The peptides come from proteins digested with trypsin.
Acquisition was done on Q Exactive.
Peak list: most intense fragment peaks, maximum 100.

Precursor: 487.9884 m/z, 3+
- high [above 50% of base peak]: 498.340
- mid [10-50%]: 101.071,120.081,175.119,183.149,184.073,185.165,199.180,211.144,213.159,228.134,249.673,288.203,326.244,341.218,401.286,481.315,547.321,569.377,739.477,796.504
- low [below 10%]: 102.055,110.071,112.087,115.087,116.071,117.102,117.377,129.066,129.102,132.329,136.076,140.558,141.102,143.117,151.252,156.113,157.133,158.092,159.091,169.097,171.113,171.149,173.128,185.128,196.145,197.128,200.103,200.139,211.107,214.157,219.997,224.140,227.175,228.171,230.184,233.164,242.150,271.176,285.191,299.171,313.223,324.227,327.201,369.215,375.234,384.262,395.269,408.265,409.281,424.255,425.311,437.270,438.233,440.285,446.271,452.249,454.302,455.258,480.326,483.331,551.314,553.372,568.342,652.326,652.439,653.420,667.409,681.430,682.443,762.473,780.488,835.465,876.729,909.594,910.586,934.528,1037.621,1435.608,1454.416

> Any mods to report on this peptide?
Nope.

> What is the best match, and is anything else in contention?
VLIVQLGGLAPLIR, probability 0.99

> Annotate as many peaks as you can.
| m/z | ion |
|---|---|
| 175.119 | y1 |
| 288.203 | y2 |
| 401.286 | y3 |
| 498.340 | y4 |
| 249.673 | y4^2 |
| 569.377 | y5 |
| 285.191 | y5^2 |
| 739.477 | y7 |
| 796.504 | y8 |
| 909.594 | y9 |
| 213.159 | b2 |
| 326.244 | b3 |
| 425.311 | b4 |
| 553.372 | b5 |
| 780.488 | b8 |
| 158.092 | y1-NH3 |
| 271.176 | y2-NH3 |
| 384.262 | y3-NH3 |
| 480.326 | y4-H2O |
| 481.315 | y4-NH3 |
| 185.165 | a2 |
| 141.102 | int AP-CO |
| 143.117 | int LG-CO |
| 157.133 | int LA-CO |
| 169.097 | int AP |
| 171.113 | int LG |
| 183.149 | int PL-CO |
| 185.128 | int LA |
| 199.180 | int LI-CO |
| 200.139 | int VQ-CO |
| 211.144 | int PL |
| 214.157 | int QL-CO |
| 227.175 | int LI |
| 228.134 | int VQ |
| 242.150 | int QL |
| 299.171 | int QLG |
| 324.227 | int PLI |
| 341.218 | int IVQ |
| 454.302 | int LIVQ |
| 101.071 | Q immonium |
| 112.087 | R-NH3 immonium |